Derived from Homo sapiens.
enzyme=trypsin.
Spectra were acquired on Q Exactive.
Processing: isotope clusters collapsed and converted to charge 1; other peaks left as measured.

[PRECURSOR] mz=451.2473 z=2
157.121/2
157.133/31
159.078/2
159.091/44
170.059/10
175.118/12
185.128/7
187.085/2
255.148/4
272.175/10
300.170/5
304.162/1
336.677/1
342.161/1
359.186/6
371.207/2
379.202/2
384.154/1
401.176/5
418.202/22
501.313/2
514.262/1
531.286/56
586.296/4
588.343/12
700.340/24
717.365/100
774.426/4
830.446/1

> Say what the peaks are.
175.118 -> y1 +R; 304.162 -> y2 +E; 418.202 -> y3 +N; 531.286 -> y4 +L; 717.365 -> y5 +W; 359.186 -> y5++; 830.446 -> y6 +L; 185.128 -> b2 +AL; 371.207 -> b3 +W; 401.176 -> y3-NH3; 514.262 -> y4-NH3; 700.340 -> y5-NH3; 157.133 -> a2; 272.175 -> internal-LW-CO; 300.170 -> internal-LW; 159.091 -> W immonium

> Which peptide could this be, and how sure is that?
#1 ALWLNER: secure

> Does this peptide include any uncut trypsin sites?
No, none.

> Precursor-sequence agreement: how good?
The theoretical value, m/z 451.2482, yields a relative error of -1.9 ppm.

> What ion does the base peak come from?
m/z 717.365 is assigned as y5, that is, the last 5 residues (WLNER), charge 1+.